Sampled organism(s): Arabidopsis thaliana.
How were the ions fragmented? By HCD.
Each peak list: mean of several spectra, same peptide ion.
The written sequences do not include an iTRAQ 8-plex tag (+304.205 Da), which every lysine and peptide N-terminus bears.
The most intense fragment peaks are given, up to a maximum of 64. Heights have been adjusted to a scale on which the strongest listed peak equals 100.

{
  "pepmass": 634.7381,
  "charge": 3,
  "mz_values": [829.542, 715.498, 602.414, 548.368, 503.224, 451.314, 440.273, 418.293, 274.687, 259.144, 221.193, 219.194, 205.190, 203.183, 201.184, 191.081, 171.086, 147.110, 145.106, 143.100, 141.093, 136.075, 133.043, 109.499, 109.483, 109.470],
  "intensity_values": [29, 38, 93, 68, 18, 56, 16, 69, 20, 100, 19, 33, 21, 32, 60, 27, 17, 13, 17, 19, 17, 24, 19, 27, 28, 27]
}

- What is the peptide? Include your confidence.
  LALLNNIANLPK - confident, 99%

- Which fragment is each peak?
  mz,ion
274.687,y2(2+)
418.293,b1
451.314,y1
548.368,y2
602.414,b3
715.498,b4
829.542,b5

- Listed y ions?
  y1 and y2.

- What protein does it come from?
  Glycine--tRNA ligase, chloroplastic/mitochondrial 2 (EDD1, Q8L785), residues 1045 to 1056.